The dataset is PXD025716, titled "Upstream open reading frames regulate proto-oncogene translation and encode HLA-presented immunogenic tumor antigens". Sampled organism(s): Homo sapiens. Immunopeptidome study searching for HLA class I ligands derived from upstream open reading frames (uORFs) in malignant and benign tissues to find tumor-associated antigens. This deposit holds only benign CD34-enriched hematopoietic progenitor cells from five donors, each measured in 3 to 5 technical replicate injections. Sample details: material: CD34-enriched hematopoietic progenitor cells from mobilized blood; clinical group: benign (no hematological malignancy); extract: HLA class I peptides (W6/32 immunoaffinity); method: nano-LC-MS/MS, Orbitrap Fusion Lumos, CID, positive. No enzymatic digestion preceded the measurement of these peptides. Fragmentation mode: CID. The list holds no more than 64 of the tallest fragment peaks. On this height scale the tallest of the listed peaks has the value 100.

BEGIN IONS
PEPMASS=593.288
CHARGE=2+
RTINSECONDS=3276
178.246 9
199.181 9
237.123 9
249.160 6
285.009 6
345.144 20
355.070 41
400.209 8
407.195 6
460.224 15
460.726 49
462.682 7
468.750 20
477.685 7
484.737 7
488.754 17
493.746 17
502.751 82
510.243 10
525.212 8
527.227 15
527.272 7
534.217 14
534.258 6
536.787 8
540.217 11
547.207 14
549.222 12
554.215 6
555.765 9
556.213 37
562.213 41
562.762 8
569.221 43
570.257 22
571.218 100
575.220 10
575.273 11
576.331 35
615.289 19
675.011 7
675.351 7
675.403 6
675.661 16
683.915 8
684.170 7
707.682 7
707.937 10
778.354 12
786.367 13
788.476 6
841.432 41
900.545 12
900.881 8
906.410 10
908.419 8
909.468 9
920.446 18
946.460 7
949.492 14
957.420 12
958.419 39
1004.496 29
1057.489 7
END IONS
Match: GRWPGSSLYY
Match confidence: probable
Mods: none
Chemical formula: C56H76N14O15
Theoretical neutral mass: 1184.5615 Da
Cleavages seen: 3 of 9
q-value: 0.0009
Protein's organism: Homo sapiens
Matched peaks:
* 345.144 = y2
* 400.209 = b3
* 493.746 = b9-H2O 2+
* 502.751 = b9 2+
* 786.367 = y7
* 841.432 = b8
* 1004.496 = b9